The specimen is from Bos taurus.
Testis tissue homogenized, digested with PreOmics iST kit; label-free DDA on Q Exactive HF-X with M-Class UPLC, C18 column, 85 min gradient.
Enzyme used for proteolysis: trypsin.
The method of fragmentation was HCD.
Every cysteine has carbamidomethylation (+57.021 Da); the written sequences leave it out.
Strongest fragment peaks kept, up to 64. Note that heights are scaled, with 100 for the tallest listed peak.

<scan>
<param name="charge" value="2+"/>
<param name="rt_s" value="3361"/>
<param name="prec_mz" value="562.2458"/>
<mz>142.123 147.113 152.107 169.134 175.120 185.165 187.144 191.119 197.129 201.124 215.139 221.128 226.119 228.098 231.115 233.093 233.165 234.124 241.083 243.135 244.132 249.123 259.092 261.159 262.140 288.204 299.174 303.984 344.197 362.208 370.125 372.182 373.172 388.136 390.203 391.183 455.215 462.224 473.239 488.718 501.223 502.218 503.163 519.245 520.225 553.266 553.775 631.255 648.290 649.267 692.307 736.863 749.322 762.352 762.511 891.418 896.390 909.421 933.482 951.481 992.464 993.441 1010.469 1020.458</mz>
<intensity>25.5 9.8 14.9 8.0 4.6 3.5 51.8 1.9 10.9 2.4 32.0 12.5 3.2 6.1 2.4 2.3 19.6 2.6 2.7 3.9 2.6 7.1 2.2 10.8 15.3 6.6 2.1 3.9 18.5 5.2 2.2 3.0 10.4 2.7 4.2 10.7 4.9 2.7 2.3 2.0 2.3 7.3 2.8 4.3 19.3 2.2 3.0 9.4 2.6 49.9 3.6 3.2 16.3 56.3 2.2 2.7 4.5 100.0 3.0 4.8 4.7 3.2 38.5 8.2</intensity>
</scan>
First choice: (ac)-ANFGCEDLR 0.90
Mods: acetylation on the N-terminus; Elemental formula: C46H70N14O17S; Monoisotopic mass: 1122.4764 Da; Matched intensity: 6%; Backbone bonds with an ion: 5 of 8; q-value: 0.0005; Protein: Gamma-glutamylcyclotransferase (GGCT, Q32LE4); Species: Bos taurus; Order not shown by the fragments: A1-N2, C5-D7
Labelled peaks: y6 = 749.322 | y2 = 288.204 | b2 = 228.098 | y1 = 175.120 | y7 = 896.390 | y5 = 692.307
Apparently also in the isolation window: LTFLEEEDK, 2+, precursor 562.28. Ions: y1 = 147.113 | b2 = 215.139 | y2 = 262.140 | b3 = 362.208 | y3 = 391.183 | y4 = 520.225 | y5 = 649.267 | y6 = 762.352 | y7 = 909.421 | y8 = 1010.469